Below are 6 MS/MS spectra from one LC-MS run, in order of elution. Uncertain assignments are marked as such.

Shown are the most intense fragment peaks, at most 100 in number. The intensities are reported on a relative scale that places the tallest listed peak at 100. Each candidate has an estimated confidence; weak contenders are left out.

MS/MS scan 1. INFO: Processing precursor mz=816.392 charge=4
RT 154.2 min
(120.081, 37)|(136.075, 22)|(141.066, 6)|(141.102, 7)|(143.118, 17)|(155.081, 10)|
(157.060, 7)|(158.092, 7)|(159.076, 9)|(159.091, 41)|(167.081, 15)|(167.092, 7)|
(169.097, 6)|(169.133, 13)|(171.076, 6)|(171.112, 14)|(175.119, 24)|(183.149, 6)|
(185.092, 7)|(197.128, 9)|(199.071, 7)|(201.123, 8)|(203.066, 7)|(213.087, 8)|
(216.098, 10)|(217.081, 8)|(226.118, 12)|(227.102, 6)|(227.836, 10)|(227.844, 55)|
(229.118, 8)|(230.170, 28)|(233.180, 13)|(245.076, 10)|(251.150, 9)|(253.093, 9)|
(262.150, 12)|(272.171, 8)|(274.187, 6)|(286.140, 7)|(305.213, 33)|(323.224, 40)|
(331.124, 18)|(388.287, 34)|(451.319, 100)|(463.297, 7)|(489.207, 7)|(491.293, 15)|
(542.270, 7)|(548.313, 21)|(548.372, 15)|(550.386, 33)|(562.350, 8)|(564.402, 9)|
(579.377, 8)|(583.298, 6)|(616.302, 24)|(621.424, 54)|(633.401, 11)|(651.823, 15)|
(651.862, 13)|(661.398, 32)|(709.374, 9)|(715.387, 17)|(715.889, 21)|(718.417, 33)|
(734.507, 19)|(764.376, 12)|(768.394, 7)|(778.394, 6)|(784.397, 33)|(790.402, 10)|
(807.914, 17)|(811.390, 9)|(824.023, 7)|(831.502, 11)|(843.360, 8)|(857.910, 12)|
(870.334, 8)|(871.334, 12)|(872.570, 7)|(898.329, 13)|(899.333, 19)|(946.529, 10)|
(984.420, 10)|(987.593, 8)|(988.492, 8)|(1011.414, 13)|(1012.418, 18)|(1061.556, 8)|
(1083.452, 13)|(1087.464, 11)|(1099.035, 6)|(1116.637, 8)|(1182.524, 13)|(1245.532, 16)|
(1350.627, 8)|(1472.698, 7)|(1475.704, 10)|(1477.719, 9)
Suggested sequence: [TMTpro]-WGLGLDDEGSSQGEPQSK[TMTpro]S[Phospho]PQESR
Est. probability: 0.80
Other candidates: [TMTpro]-WGLGLDDEGSSQGEPQS[Phospho]K[TMTpro]SPQESR (confidence 0.15)
Matched peaks for the first candidate: 175.119 is y1+, 262.150 is y2+, 616.302 is y5+, 651.823 is y8++, 764.376 is y10++, 491.293 is b1+, 548.313 is b2+, 661.398 is b3+, 718.417 is b4+, 831.502 is b5+, 946.529 is b6+, 1061.556 is b7+, 158.092 is y1-NH3+, 715.387 is y10-H3PO4++, 463.297 is a1+, 633.401 is a3+, 286.140 is GLD internal, 159.091 is imm. W, 305.213 is intact tag, 715.889 is y10-H3PO4++ iso1

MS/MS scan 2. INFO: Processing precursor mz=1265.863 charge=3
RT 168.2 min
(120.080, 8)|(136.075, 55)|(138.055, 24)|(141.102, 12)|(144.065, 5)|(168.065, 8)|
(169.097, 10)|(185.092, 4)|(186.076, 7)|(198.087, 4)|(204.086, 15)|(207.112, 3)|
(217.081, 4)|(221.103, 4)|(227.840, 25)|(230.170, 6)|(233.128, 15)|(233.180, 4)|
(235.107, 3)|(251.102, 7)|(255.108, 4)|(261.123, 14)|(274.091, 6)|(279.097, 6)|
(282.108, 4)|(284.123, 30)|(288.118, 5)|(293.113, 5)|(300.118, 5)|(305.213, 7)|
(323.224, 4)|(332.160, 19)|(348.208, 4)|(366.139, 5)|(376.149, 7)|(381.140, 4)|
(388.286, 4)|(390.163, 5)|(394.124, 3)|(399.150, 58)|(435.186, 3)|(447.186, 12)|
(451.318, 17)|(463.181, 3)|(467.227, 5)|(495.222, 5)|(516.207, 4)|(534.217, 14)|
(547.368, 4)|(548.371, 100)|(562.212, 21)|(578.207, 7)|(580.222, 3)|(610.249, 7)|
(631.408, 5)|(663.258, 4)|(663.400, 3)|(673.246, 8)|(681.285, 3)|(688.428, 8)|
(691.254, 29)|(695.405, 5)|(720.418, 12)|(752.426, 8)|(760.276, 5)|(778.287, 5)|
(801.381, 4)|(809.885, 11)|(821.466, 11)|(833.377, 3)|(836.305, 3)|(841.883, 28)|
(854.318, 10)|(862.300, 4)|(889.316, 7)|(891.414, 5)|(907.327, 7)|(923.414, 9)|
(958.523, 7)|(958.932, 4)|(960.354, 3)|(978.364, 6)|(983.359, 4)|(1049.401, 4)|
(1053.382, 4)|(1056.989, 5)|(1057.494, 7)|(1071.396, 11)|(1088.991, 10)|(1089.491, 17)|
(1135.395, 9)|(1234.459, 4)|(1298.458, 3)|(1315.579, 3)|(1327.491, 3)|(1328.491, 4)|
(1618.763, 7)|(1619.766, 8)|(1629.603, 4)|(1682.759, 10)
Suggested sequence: [Acetyl]-SYPADDYESEAAYDPYAYPSDYDM[Oxidation]HTGDPK[TMTpro]
Est. probability: 0.99
Modified residues: acetylation on the N-terminus, oxidation on M24 and a TMTpro tag on K30 | Chemical formula: C162[13C]7H228N34[15N]2O62S | Cleavages seen: 15 of 29
Matched peaks: 451.318 is y1+, 548.371 is y2+, 663.400 is y3+, 720.418 is y4+, 821.466 is y5+, 958.523 is y6+, 1682.759 is y12+, 841.883 is y12++, 923.414 is y13++, 958.932 is y14++, 1088.991 is y16++, 293.113 is b2+, 390.163 is b3+, 691.254 is b6+, 854.318 is b7+, 983.359 is b8+, 1618.763 is y12-CH4SO+, 809.885 is y12-CH4SO++, 833.377 is y12-NH3++, 891.414 is y13-CH4SO++, 1056.989 is y16-CH4SO++, 673.246 is b6-H2O+, 836.305 is b7-H2O+, 663.258 is a6+, 282.108 is PSD-H2O internal, 284.123 is PAD internal, 288.118 is SEA internal, 300.118 is PSD internal, 332.160 is YPA internal, 376.149 is YDP internal, 394.124 is DDY internal, 399.150 is PADD internal, 435.186 is EAAY internal, 447.186 is YPAD internal, 463.181 is YPSD internal, 495.222 is PYAY internal, 562.212 is PADDY internal, 578.207 is PSDYD internal, 136.075 is imm. Y, 305.213 is intact tag, 1057.494 is y16-CH4SO++ iso1, 1089.491 is y16++ iso1, 1619.766 is y12-CH4SO+ iso1

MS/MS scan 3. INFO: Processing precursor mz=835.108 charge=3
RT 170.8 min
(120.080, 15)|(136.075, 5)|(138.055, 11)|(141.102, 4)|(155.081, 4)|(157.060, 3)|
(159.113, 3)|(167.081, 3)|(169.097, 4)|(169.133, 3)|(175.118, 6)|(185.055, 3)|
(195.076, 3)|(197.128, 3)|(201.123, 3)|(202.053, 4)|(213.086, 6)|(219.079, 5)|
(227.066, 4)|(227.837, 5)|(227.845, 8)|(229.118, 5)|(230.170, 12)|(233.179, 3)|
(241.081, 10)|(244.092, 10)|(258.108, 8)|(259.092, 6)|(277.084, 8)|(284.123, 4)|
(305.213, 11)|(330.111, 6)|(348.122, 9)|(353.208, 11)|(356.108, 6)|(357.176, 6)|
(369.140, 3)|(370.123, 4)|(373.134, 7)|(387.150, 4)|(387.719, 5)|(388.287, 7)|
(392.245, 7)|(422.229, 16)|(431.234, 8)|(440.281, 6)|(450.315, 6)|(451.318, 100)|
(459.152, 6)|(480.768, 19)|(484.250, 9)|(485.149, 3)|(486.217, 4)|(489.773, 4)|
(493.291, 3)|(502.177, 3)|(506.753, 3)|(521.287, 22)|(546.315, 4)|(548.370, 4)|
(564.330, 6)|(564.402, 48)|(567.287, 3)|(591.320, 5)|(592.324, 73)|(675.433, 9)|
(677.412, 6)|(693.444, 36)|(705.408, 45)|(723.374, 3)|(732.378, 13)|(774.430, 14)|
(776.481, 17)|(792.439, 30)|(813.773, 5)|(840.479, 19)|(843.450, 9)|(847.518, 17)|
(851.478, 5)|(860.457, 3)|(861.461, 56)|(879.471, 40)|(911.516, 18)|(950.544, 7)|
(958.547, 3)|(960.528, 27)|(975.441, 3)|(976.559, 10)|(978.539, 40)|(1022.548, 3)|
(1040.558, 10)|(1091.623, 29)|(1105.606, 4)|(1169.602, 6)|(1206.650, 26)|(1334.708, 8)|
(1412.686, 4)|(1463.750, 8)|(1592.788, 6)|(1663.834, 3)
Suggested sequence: [TMTpro]-SEALSSVLDQEEAM[Oxidation]EIK[TMTpro]
Est. probability: 0.99
Modified residues: a TMTpro tag on the N-terminus, oxidation on M14 and a TMTpro tag on K17 | Chemical formula: C94[13C]14H181N21[15N]4O39S | Cleavages seen: 16 of 16
Matched peaks: 451.318 is y1+, 564.402 is y2+, 693.444 is y3+, 840.479 is y4+, 911.516 is y5+, 1040.558 is y6+, 1169.602 is y7+, 1412.686 is y9+, 392.245 is b1+, 521.287 is b2+, 592.324 is b3+, 705.408 is b4+, 792.439 is b5+, 879.471 is b6+, 978.539 is b7+, 1091.623 is b8+, 1206.650 is b9+, 1334.708 is b10+, 1463.750 is b11+, 1592.788 is b12+, 1663.834 is b13+, 675.433 is y3-H2O+, 776.481 is y4-CH4SO+, 847.518 is y5-CH4SO+, 976.559 is y6-CH4SO+, 1022.548 is y6-H2O+, 1105.606 is y7-CH4SO+, 774.430 is b5-H2O+, 861.461 is b6-H2O+, 960.528 is b7-H2O+, 493.291 is a2+, 564.330 is a3+, 677.412 is a4+, 851.478 is a6+, 950.544 is a7+, 813.773 is parent-CH4SO+++, 201.123 is LS internal, 219.079 is AM[Oxidation] internal, 229.118 is LD internal, 241.081 is EE-H2O internal, 244.092 is DQ internal, 258.108 is QE internal, 259.092 is EE internal, 277.084 is M[Oxidation]E internal, 330.111 is EAM[Oxidation]-H2O internal, 348.122 is EAM[Oxidation] internal, 357.176 is LDQ internal, 369.140 is QEE-H2O internal, 373.134 is DQE internal, 387.150 is QEE internal, 486.217 is LDQE internal, 502.177 is DQEE internal, 305.213 is intact tag

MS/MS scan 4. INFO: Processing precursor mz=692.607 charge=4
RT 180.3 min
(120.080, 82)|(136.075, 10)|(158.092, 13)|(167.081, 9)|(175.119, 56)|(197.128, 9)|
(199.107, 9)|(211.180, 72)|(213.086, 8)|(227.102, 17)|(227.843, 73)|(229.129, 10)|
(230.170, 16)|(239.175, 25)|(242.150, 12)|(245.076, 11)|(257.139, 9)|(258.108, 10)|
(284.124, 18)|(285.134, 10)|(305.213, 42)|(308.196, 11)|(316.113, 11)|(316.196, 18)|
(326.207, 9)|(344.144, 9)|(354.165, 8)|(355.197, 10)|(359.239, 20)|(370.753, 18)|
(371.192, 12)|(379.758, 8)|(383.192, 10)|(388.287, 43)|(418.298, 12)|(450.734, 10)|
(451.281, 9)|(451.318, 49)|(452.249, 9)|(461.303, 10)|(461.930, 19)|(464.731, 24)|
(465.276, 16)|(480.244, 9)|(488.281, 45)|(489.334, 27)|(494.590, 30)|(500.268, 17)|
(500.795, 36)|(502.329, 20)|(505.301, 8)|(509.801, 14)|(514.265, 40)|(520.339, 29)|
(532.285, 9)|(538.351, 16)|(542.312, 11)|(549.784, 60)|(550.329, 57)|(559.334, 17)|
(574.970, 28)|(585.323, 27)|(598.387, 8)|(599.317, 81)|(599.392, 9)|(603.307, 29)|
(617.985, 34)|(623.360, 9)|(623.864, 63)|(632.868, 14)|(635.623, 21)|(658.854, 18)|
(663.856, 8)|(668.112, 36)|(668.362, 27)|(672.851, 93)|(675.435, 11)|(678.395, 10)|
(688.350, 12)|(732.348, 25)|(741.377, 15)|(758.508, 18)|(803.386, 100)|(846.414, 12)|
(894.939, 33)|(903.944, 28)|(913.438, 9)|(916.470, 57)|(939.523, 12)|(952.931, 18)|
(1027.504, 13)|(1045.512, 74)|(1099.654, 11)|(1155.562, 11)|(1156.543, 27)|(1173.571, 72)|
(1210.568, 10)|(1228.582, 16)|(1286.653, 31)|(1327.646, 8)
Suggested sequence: [TMTpro]-RTS[Phospho]AQVAVFHLQEIAEDELAR
Est. probability: 0.70
Other candidates: [TMTpro]-RT[Phospho]SAQVAVFHLQEIAEDELAR (confidence 0.25)
Matched peaks for the first candidate: 175.119 is y1+, 359.239 is y3+, 488.281 is y4+, 603.307 is y5+, 732.348 is y6+, 803.386 is y7+, 916.470 is y8+, 1045.512 is y9+, 1173.571 is y10+, 1286.653 is y11+, 464.731 is b5++, 514.265 is b6++, 549.784 is b7++, 599.317 is b8++, 672.851 is b9++, 741.377 is b10++, 494.590 is b10+++, 532.285 is b11+++, 574.970 is b12+++, 617.985 is b13+++, 158.092 is y1-NH3+, 229.129 is y2-NH3+, 1027.504 is y9-H2O+, 1155.562 is y10-H2O+, 1156.543 is y10-NH3+, 316.196 is b3-H3PO4++, 465.276 is b6-H3PO4++, 500.795 is b7-H3PO4++, 1099.654 is b8-H3PO4+, 550.329 is b8-H3PO4++, 623.864 is b9-H3PO4++, 668.112 is parent-H3PO4++++, 688.350 is parent-NH3++++, 242.150 is LQ internal, 245.076 is ED internal, 257.139 is FH-CO internal, 258.108 is QE internal, 285.134 is FH internal, 316.113 is AED internal, 371.192 is LQE internal, 120.080 is imm. F, 305.213 is intact tag, 668.362 is parent-H3PO4++++ iso1

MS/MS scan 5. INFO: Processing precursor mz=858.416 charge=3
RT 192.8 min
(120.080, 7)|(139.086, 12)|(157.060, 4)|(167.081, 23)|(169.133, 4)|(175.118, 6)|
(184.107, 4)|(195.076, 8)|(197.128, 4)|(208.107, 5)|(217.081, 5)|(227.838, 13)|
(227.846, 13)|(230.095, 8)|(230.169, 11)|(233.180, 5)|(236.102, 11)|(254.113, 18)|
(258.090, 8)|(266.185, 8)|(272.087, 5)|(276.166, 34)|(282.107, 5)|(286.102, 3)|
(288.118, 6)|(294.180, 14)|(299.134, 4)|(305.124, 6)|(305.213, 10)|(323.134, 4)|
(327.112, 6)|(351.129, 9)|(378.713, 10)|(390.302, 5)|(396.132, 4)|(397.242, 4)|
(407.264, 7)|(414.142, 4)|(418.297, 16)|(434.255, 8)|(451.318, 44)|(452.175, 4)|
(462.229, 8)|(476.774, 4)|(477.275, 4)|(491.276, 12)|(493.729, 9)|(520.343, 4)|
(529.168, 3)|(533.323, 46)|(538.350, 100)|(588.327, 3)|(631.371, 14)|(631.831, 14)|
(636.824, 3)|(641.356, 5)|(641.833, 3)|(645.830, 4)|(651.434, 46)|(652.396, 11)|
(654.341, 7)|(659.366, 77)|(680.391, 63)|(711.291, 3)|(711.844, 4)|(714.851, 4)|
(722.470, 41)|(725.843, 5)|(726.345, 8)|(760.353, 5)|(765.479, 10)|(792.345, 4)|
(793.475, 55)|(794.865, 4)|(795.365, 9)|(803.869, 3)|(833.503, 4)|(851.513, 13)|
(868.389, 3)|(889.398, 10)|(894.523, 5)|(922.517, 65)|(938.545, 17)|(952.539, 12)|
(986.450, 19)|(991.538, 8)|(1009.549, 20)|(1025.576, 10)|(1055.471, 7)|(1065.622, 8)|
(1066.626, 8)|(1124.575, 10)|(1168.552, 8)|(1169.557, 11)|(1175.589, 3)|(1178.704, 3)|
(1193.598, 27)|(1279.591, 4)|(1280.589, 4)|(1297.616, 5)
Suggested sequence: [TMTpro]-LDFIESDS[Phospho]PC[Carbamidomethyl]SSEALSK[TMTpro]
Est. probability: 0.99
Modified residues: a TMTpro tag on the N-terminus, phosphorylation on S8, carbamidomethylation on C10 and a TMTpro tag on K17 | Chemical formula: C95[13C]14H176N21[15N]4O41PS | Cleavages seen: 15 of 16
Matched peaks: 451.318 is y1+, 538.350 is y2+, 651.434 is y3+, 722.470 is y4+, 851.513 is y5+, 938.545 is y6+, 1025.576 is y7+, 641.833 is y9++, 418.297 is b1+, 533.323 is b2+, 680.391 is b3+, 793.475 is b4+, 922.517 is b5+, 1009.549 is b6+, 1124.575 is b7+, 520.343 is y2-H2O+, 833.503 is y5-H2O+, 991.538 is b6-H2O+, 1193.598 is b8-H3PO4+, 390.302 is a1+, 652.396 is a3+, 765.479 is a4+, 894.523 is a5+, 217.081 is ES internal, 230.095 is PC[Carbamidomethyl]-CO internal, 258.090 is PC[Carbamidomethyl] internal, 288.118 is SEA internal, 120.080 is imm. F, 305.213 is intact tag

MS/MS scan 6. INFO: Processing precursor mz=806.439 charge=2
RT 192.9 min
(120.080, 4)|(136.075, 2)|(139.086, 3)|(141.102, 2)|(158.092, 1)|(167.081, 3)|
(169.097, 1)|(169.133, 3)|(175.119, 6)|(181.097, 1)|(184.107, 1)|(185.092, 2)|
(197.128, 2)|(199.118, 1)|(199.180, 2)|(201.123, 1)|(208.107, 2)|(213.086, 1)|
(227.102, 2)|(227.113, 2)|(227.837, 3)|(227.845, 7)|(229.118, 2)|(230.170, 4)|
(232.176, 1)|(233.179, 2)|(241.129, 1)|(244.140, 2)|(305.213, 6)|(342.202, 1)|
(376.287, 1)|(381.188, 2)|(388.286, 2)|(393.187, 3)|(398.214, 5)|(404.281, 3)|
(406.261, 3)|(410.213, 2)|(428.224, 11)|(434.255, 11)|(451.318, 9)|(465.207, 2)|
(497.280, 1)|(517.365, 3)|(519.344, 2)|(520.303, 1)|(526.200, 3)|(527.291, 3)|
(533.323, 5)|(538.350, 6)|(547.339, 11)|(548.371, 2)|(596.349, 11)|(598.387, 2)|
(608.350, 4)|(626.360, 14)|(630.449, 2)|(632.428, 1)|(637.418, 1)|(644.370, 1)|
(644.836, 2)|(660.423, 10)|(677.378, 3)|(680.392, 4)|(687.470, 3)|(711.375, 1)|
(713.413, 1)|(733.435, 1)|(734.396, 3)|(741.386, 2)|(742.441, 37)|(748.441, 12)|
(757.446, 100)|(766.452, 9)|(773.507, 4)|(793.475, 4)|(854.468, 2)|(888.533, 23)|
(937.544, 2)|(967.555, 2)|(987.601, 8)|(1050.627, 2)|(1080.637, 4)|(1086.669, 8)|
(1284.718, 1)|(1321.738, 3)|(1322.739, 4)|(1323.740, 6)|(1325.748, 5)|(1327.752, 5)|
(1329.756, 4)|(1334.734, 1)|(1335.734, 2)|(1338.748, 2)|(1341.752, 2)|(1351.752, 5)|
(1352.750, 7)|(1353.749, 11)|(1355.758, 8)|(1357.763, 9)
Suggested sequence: [TMTpro]-ELILDVVPSS[Phospho]R
Est. probability: 0.85
Other candidates: [TMTpro]-ELILDVVPS[Phospho]SR (confidence 0.15)
Modified residues: a TMTpro tag on the N-terminus and phosphorylation on S10 | Chemical formula: C62[13C]7H120N15[15N]2O24P | Cleavages seen: 8 of 10
Matched peaks for the first candidate: 175.119 is y1+, 526.200 is y4+, 434.255 is b1+, 547.339 is b2+, 660.423 is b3+, 773.507 is b4+, 888.533 is b5+, 987.601 is b6+, 1086.669 is b7+, 158.092 is y1-NH3+, 244.140 is y2-H3PO4+, 428.224 is y4-H3PO4+, 527.291 is y5-H3PO4+, 626.360 is y6-H3PO4+, 741.386 is y7-H3PO4+, 854.468 is y8-H3PO4+, 967.555 is y9-H3PO4+, 1080.637 is y10-H3PO4+, 406.261 is a1+, 519.344 is a2+, 632.428 is a3+, 757.446 is parent-H3PO4++, 167.081 is PS-H2O internal, 169.133 is VP-CO internal, 185.092 is PS internal, 197.128 is VP internal, 201.123 is LD-CO internal, 229.118 is LD internal, 342.202 is ILD internal, 305.213 is intact tag

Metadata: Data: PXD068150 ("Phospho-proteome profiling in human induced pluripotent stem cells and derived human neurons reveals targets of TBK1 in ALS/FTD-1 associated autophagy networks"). The sample is from Homo sapiens. Proteolysis: trypsin. Fragmentation used: HCD.